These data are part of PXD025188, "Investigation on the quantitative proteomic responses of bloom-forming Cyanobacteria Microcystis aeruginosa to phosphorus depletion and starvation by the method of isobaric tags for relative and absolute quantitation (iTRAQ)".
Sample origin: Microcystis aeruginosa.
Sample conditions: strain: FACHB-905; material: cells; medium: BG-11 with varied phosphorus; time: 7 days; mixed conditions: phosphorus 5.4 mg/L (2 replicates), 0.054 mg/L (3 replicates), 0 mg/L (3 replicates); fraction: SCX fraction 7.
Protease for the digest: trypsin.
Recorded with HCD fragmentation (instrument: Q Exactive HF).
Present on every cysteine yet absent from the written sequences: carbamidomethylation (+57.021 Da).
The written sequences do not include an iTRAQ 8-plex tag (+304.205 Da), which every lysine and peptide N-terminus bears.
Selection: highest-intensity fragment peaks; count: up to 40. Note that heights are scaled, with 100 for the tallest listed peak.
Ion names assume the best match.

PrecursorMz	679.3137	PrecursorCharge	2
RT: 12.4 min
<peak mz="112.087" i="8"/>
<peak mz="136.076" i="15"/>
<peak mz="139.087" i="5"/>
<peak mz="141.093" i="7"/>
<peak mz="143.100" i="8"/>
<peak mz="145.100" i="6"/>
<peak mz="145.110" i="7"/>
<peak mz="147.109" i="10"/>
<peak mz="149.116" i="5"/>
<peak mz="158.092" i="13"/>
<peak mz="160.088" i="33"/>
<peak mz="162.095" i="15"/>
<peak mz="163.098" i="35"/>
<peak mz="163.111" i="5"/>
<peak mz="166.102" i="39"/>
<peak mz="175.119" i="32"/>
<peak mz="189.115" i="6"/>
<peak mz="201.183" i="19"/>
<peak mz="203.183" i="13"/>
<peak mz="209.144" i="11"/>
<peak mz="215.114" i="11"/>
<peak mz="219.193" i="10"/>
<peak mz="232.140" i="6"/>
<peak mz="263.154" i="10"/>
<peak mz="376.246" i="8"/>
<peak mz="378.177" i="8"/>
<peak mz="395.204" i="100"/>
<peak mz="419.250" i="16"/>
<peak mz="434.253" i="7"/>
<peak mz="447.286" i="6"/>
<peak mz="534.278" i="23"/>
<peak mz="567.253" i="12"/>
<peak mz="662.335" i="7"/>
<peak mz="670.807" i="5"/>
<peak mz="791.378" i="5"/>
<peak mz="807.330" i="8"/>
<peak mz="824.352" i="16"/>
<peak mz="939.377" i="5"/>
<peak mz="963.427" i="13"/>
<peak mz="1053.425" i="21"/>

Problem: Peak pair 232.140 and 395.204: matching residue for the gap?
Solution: The two peaks differ by 163.064; this matches tyrosine (Y), residue mass 163.063.

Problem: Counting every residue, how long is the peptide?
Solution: Peptide length = 9 residues.

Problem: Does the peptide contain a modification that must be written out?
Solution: Yes. Present: deamidation on N6.

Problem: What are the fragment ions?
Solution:
175.119	y1+ +R
232.140	y2+ +G
395.204	y3+ +Y
567.253	y5+ +GN[Deamidated]
824.352	y7+ +QE
939.377	y8+ +D
419.250	b1+ +N
534.278	b2+ +D
662.335	b3+ +Q
791.378	b4+ +E
963.427	b6+ +GN[Deamidated]
158.092	y1-NH3+
215.114	y2-NH3+
378.177	y3-NH3+
807.330	y7-NH3+
670.807	p-NH3++
112.087	imm(R-NH3)
136.076	imm(Y)

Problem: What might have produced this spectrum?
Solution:
  NDQEGN[Deamidated]YGR (99%)